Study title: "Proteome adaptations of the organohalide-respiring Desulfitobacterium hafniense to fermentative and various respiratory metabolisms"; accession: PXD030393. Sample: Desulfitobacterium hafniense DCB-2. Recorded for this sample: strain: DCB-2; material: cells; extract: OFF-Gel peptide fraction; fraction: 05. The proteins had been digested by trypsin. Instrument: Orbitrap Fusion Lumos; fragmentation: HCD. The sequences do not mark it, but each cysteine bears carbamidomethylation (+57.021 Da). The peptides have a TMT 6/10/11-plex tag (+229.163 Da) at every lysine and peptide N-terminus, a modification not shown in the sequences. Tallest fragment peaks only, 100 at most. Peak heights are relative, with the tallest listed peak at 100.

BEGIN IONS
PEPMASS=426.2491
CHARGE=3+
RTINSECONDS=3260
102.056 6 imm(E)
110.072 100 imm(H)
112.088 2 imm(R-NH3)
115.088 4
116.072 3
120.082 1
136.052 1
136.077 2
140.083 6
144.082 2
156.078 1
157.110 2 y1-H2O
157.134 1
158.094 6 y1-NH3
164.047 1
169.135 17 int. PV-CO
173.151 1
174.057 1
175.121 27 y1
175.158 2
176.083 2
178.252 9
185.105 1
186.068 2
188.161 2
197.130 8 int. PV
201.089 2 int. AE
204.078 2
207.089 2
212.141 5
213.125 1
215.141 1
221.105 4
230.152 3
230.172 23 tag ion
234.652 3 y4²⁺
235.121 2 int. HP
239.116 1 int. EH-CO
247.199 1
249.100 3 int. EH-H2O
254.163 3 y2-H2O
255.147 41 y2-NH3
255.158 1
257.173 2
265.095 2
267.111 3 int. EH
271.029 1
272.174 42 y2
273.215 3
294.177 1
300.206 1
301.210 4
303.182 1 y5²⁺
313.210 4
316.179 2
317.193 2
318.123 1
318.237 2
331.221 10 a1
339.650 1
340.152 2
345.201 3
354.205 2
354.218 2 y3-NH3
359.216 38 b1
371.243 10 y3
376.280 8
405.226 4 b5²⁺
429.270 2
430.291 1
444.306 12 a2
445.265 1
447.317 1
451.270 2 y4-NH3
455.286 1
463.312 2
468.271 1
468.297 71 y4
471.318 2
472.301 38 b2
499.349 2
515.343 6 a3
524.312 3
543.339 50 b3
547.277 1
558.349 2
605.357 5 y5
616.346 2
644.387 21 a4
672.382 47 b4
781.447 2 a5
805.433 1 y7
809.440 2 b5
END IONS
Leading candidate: EIAEHPVPR
Certainty: 0.99
Molecular formula: C54[13C]4H94N15[15N]O16; Monoisotopic mass: 1275.7138 Da; Error: +9.1 ppm; Backbone bonds with an ion: 8 of 8; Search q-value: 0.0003; Order not shown by the fragments: none